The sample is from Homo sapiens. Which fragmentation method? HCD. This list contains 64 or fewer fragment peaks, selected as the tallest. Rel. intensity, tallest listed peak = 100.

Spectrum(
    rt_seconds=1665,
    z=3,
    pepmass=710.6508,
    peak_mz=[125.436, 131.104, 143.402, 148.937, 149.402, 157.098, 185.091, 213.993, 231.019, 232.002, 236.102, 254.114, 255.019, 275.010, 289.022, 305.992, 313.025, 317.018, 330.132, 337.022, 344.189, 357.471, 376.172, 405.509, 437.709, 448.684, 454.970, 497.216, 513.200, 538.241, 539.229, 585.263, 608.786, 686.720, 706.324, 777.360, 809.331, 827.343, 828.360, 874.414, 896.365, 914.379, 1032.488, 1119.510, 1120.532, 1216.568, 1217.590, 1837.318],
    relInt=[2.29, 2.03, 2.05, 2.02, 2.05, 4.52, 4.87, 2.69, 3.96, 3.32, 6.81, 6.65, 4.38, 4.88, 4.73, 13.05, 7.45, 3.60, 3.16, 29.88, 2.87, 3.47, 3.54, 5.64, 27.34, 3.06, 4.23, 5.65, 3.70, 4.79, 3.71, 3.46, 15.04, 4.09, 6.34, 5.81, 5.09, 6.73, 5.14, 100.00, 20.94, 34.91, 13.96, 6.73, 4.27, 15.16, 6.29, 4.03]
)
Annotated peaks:
ion	m/z
y(6)+	706.324
y(7)+	777.360
y(8)+	874.414
y(8)++	437.709
y(10)+	1032.488
y(11)+	1119.510
y(12)+	1216.568
y(12)++	608.786
b(5)+	538.241
b(8)+	827.343
b(9)+	914.379
b(8)-H2O+	809.331
b(9)-H2O+	896.365
b(9)-H2O++	448.684
b(10)-H2O++	497.216
internal-SP-CO	157.098
internal-SP	185.091
Hits: {"GSHQQMSASPSSAPAEEATEK": 0.90}
Monoisotopic mass: 2128.9331 Da
Error: -1.2 ppm
Explained intensity: 64%
Backbone bonds with an ion: 8 of 20
Precursor neutral mass: 2128.931 Da